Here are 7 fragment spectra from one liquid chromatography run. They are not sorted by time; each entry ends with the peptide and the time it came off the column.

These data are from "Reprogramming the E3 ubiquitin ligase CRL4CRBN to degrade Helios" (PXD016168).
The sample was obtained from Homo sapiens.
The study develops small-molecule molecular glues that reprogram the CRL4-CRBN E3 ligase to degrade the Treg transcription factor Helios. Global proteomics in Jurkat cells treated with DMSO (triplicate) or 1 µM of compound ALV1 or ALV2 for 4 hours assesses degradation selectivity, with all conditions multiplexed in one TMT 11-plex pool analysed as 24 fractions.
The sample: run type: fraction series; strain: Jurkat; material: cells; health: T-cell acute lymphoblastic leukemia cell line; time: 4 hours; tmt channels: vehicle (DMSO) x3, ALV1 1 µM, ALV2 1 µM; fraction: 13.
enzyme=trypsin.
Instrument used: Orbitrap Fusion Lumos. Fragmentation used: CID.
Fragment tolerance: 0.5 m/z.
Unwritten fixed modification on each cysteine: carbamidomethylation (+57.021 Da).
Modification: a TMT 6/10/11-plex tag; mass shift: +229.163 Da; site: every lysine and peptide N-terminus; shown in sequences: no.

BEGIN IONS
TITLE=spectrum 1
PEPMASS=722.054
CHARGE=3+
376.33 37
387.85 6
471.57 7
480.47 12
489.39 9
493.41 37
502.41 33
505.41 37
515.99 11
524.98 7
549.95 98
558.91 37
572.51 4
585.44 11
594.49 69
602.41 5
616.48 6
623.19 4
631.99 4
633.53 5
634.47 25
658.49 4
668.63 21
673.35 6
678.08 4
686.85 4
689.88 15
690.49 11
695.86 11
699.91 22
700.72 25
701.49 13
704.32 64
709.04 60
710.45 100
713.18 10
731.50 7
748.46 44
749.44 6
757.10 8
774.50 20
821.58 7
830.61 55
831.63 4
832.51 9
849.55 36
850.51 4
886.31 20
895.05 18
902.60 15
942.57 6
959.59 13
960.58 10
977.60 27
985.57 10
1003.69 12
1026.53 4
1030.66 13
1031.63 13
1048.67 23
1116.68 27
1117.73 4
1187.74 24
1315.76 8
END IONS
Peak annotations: y1 (376.33) | y2 (505.41) | y3 (634.47) | y4 (748.46) | y5 (849.55) | y6 (977.60) | y6^2 (489.39) | y7 (1048.67) | y7^2 (524.98) | y9^2 (631.99) | y10^2 (695.86) | b6 (774.50) | b7 (902.60) | b8 (1003.69) | b8^2 (502.41) | b9 (1116.68) | b9^2 (558.91) | b10 (1187.74) | b10^2 (594.49) | b11 (1315.76) | b11^2 (658.49) | b12^2 (709.04) | b14^2 (830.61) | b15^2 (895.05) | y3-18 (616.48) | y4-17 (731.50) | y5-17 (832.51) | y6-18 (959.59) | y7-18 (1030.66) | y7-17 (1031.63) | y8-18^2 (572.51) | b8-18 (985.57) | b8-18^2 (493.41) | b9-18^2 (549.95) | b10-18^2 (585.44) | b12-18^2 (699.91) | b13-18^2 (757.10) | b14-18^2 (821.58) | b15-18^2 (886.31) | y4 13C (749.44) | y5 13C (850.51) | b9 13C (1117.73)
Proposed peptide: SSVDGVQTLAQTNEEK
How sure: 0.99
Retention time: 71.0 min

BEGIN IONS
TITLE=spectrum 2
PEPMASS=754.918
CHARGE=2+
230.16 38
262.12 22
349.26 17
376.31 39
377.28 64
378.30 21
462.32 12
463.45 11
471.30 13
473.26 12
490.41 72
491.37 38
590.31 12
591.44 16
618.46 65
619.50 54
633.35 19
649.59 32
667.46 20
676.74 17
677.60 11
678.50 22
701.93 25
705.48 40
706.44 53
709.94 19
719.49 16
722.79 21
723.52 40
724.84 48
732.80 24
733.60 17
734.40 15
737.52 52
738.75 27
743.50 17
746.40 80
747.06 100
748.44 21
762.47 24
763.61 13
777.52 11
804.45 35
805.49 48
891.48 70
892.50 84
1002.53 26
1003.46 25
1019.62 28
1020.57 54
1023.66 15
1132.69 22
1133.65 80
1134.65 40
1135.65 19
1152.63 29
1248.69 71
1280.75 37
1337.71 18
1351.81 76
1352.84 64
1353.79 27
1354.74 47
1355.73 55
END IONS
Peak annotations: y1 (376.31) | y5 (804.45) | y6 (891.48) | y8 (1132.69) | b1 (377.28) | b3 (618.46) | b4 (705.48) | b5 (762.47) | b8 (1133.65) | y3-17 (633.35) | a1 (349.26) | a2 (462.32) | a3 (590.31) | y2 or b2 (490.41) | b7-17 or y7-17 (1002.53) | y7 or b7 (1019.62) | b1 13C (378.30) | b5 13C (763.61) | b8 13C (1134.65)
Proposed peptide: FLQSGPCNK
How sure: 0.99
Retention time: 71.2 min

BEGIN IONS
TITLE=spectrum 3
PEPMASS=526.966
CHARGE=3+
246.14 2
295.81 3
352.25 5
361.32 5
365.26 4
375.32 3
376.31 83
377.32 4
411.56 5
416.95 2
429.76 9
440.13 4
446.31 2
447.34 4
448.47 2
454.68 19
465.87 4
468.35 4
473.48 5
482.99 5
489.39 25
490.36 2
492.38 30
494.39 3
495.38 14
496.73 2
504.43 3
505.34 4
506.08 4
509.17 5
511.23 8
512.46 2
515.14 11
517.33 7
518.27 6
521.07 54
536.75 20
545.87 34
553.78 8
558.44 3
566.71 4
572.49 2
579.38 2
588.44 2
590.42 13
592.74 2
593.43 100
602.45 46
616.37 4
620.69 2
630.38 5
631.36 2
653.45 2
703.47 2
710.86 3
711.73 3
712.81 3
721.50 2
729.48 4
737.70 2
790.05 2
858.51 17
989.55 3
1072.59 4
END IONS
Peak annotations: y1 (376.31) | y2 (489.39) | y3 (590.42) | y4 (721.50) | y4^2 (361.32) | b3 (616.37) | b4 (729.48) | b4^2 (365.26) | b5 (858.51) | b5^2 (429.76) | b6 (989.55) | b6^2 (495.38) | b7^2 (545.87) | b8^2 (602.45) | y3-18 (572.49) | b7-18 (1072.59) | b7-18^2 (536.75) | b8-18^2 (593.43) | a3 (588.44) | precursor-18^3 (521.07) | y1 13C (377.32) | y2 13C (490.36)
Proposed peptide: EQELEMTIK
How sure: 0.99
Retention time: 105.9 min

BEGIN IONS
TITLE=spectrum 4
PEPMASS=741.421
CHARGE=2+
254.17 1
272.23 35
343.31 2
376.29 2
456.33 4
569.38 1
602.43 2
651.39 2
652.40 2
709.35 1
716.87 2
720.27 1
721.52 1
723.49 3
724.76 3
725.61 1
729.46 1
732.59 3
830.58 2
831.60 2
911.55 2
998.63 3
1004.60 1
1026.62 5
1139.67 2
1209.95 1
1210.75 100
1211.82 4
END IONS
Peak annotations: y2 (272.23) | y9 (1026.62) | b1 (343.31) | b2 (456.33) | b7 (998.63) | b9 (1210.75) | y2-18 (254.17) | precursor-18^2 (732.59) | b9 13C (1211.82)
Proposed peptide: LLPNMLSPDPR
How sure: 0.99
Retention time: 153.6 min

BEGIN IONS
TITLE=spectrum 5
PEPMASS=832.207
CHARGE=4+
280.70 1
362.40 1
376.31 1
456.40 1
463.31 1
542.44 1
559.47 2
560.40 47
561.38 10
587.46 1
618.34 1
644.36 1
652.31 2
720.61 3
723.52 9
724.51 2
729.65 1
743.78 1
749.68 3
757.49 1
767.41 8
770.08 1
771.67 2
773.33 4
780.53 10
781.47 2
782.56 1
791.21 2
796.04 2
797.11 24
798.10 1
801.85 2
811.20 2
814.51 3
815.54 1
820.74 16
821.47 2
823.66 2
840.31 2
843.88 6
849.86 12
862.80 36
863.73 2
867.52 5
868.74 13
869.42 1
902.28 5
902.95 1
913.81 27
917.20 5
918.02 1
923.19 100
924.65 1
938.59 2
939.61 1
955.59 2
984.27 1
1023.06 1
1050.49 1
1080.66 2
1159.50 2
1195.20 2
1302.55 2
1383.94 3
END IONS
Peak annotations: y3 (560.40) | y4 (723.52) | y5 (780.53) | y6 (867.52) | y25^3 (913.81) | b12^2 (902.28) | b16^3 (720.61) | b19^3 (797.11) | b20^3 (820.74) | b21^3 (849.86) | b22^2 (1302.55) | b22^3 (868.74) | b23^2 (1383.94) | b23^3 (923.19) | b18-18^3 (767.41) | b22-18^3 (862.80) | y3 13C (561.38) | y4 13C (724.51) | y5 13C (781.47)
Proposed peptide: KVDLFEASHLGFPTSASAAASGYPSK
How sure: 0.99
Retention time: 168.5 min

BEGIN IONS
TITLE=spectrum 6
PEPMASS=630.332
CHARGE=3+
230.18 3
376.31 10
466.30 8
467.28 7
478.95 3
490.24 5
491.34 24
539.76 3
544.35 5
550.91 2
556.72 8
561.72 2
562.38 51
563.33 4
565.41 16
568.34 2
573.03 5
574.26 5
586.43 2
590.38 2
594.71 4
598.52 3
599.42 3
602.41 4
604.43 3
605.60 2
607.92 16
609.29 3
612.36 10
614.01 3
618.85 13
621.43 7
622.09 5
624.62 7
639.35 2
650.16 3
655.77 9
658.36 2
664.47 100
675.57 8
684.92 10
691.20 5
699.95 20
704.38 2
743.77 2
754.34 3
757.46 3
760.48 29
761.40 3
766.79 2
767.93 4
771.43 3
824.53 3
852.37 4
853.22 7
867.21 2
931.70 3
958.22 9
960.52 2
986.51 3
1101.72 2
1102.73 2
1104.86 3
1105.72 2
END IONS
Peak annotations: y1 (376.31) | y2 (491.34) | y3 (562.38) | y4 (675.57) | y8^2 (565.41) | b4 (760.48) | b6 (986.51) | b7^2 (550.91) | b8^2 (607.92) | b9^2 (664.47) | b10^2 (699.95) | b11^2 (757.46) | y3-18 (544.35) | b9-18^2 or b9-17^2 (655.77) | y3 13C (563.33) | b4 13C (761.40)
Proposed peptide: DTQWPENNLADK
How sure: 0.99
Retention time: 90.1 min

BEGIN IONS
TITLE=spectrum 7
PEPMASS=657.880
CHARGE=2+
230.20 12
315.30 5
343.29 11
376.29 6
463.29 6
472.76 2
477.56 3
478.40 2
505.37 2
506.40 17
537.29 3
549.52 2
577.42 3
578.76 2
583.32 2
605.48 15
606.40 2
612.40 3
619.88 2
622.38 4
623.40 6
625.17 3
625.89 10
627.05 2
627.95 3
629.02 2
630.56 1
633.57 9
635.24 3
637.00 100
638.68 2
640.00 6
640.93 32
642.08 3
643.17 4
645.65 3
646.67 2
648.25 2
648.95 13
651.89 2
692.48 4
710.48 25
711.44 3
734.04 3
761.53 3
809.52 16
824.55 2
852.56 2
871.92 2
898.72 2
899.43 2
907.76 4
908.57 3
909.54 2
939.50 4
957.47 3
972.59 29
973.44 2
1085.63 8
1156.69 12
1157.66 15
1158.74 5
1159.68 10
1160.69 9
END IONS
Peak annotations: y1 (376.29) | y2 (463.29) | y3 (623.40) | y4 (710.48) | y5 (809.52) | y6 (972.59) | b1 (343.29) | b2 (506.40) | b3 (605.48) | b5 (852.56) | b6 (939.50) | a1 (315.30) | a3 (577.42) | a5 (824.55) | precursor-18^2 (648.95) | y4 13C (711.44) | y6 13C (973.44)
Proposed peptide: LYVSCSK
How sure: 0.99
Retention time: 62.6 min